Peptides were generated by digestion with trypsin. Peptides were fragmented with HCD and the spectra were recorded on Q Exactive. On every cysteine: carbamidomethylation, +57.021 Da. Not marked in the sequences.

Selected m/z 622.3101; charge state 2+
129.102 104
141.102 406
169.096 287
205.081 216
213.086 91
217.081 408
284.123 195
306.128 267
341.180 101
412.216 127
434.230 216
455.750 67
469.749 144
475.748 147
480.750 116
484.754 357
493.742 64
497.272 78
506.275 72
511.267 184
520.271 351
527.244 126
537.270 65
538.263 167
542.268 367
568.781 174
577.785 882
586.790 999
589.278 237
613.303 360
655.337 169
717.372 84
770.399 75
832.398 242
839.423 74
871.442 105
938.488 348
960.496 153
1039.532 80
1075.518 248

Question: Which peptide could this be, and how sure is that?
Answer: APDKDKPSVTDA
Confidence in the match: near certain

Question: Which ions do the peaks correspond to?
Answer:
mz,ion
141.102,a2
169.096,b2
205.081,y2
213.086,internal-PD
217.081,internal-TD
284.123,b3
306.128,y3
341.180,internal-PDK
412.216,b4
469.749,b9 2+
480.750,y9 2+
511.267,b10-H2O 2+
520.271,b10 2+
527.244,b5
538.263,y10 2+
568.781,b11-H2O 2+
577.785,b11 2+
586.790,y11 2+
589.278,y6
613.303,precursor-H2O 2+
655.337,b6
717.372,y7
832.398,y8
839.423,b8
938.488,b9
960.496,y9
1039.532,b10
1075.518,y10